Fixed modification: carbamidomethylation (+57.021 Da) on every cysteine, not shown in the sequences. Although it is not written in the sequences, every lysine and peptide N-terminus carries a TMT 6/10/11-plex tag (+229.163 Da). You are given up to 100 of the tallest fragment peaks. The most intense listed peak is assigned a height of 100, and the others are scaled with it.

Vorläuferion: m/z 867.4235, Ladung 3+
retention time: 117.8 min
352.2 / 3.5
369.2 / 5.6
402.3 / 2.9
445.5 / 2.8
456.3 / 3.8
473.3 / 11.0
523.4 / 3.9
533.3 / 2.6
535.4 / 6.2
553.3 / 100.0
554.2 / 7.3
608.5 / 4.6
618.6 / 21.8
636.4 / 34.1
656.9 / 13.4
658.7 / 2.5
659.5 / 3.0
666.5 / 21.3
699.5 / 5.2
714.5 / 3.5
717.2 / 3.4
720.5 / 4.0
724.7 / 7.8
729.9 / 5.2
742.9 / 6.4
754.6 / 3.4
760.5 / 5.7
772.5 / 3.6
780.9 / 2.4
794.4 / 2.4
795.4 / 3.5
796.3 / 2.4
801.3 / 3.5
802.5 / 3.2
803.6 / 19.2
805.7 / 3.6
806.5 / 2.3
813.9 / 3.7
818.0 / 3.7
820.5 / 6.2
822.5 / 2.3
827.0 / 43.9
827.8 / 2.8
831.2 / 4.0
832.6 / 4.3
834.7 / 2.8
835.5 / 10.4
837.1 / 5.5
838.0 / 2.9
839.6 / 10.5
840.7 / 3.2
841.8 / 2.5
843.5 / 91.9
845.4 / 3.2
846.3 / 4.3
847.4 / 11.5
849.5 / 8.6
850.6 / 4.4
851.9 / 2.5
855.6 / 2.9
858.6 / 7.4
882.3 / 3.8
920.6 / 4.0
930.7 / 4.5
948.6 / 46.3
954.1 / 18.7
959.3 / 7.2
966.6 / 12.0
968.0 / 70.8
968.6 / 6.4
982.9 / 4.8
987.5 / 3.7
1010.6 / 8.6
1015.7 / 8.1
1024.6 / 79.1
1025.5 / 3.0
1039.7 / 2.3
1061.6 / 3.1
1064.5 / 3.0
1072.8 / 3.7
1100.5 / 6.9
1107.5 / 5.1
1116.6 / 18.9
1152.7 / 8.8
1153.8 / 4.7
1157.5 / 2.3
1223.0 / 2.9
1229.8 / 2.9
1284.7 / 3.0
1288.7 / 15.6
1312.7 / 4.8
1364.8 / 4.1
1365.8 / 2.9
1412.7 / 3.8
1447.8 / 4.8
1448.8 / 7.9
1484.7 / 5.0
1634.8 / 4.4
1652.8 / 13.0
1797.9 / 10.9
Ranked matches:
1) GSVYPSQPAGDCWYHIPSPPR, secure
Elemental formula: C115[13C]4H171N30[15N]O33S | Calculated mass: 2599.2481 Da | Explained intensity: 60% | Cleavages seen: 14 of 20 | Taxon: Homo sapiens | Neutral mass: 2599.249 Da | Residues the ladder does not order: G1-V3, P5-S6, P8-A9, P19-R21
Explained peaks:
369.2,y3
456.3,y4
553.3,y5
666.5,y6
803.6,y7
966.6,y8
1152.7,y9
1312.7,y10
656.9,y10^2+
714.5,y11^2+
1484.7,y12
742.9,y12^2+
1652.8,y14
827.0,y14^2+
982.9,y17^2+
473.3,b3
636.4,b4
820.5,b6
948.6,b7
1288.7,b11
1448.8,b12
1634.8,b13
1797.9,b14
968.0,b15^2+
1024.6,b16^2+
535.4,y5-18
802.5,b6-18
930.7,b7-18
1015.7,b16-18^2+
445.5,a3
1116.6,b9 or b18^2+
554.2,y5 isotope
1153.8,y9 isotope

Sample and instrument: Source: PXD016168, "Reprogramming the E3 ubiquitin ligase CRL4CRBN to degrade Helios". The biological material was derived from Homo sapiens. Recorded for this sample: run type: fraction series; strain: Jurkat; material: cells; health: T-cell acute lymphoblastic leukemia cell line; time: 4 hours; tmt channels: vehicle (DMSO) x3, ALV1 1 µM, ALV2 1 µM; fraction: 17. The proteins underwent trypsin digestion. The spectra come from Orbitrap Fusion Lumos, and fragmentation was by CID. Low-resolution MS/MS; allow 0.5 m/z on fragment masses.